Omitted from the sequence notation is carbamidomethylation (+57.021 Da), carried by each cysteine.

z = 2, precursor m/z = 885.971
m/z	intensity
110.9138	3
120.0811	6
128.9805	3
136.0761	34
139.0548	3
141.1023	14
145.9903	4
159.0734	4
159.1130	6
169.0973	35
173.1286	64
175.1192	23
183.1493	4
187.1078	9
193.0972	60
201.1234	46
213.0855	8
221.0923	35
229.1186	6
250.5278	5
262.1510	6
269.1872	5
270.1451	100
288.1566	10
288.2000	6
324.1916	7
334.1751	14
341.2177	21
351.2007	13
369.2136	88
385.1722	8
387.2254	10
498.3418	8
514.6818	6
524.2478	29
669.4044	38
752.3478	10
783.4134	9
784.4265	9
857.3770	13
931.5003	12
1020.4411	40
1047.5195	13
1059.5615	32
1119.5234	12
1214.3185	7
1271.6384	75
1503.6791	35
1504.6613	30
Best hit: SISVIPDGAFDGNPLLR, 99%
Elemental formula: C79H127N21O25
Theoretical neutral mass: 1769.9312 Da
Protein match: Leucine-rich repeat-containing G-protein coupled receptor 4 (LGR4, Q9BXB1)
Location: 259-275
Protein's organism: Homo sapiens
Neutral mass: 1769.927 Da
What each peak is:
ion	m/z
imm F	120.0811
internal SV-CO	159.1130
internal SV-H2O	169.0973
a2	173.1286
y1	175.1192
internal SV	187.1078
b2	201.1234
internal PD	213.0855
b3-H2O	270.1451
b3	288.1566
y2	288.2000
b4-H2O	369.2136
b4	387.2254
y4	498.3418
y6	669.4044
y7	784.4265
y8	931.5003
y10	1059.5615
y12	1271.6384

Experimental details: Organism(s): Homo sapiens. Fragmentation | HCD.